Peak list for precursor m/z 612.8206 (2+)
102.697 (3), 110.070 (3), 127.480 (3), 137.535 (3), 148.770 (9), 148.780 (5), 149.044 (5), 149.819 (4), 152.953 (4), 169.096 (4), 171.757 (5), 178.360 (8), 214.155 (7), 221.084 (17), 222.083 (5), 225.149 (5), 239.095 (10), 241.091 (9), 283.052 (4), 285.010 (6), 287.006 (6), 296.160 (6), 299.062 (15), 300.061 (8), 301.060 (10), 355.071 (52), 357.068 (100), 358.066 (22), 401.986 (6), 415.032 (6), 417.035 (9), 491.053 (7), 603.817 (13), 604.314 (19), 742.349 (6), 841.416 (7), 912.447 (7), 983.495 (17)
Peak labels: 742.349: y7; 841.416: y8 +V; 912.447: y9 +A; 983.495: y10 +A; 296.160: b3-NH3; 214.155: a2; 603.817: p-H2O++; 604.314: p-NH3++; 110.070: imm. H
Peptide: QLAAVTHENGGK
ID confidence: 0.90
Elemental formula: C51H85N17O18; Monoisotopic mass: 1223.6258 Da; Error: +0.7 ppm; Explained intensity: 20%; Cleavages seen: 4 of 11; Protein: Glycine cleavage system transcriptional repressor (VC_1249, Q9KSK7); Protein positions: 20-31; Residues the ladder does not order: Q1-L2, T6-K12

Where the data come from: The sample was obtained from Vibrio cholerae O1 biovar El Tor str. N16961. Recorded for this sample: strain: N16961; material: membrane fraction; fraction: gel band 10. Protein cleavage by trypsin. The data come from Orbitrap Fusion Lumos.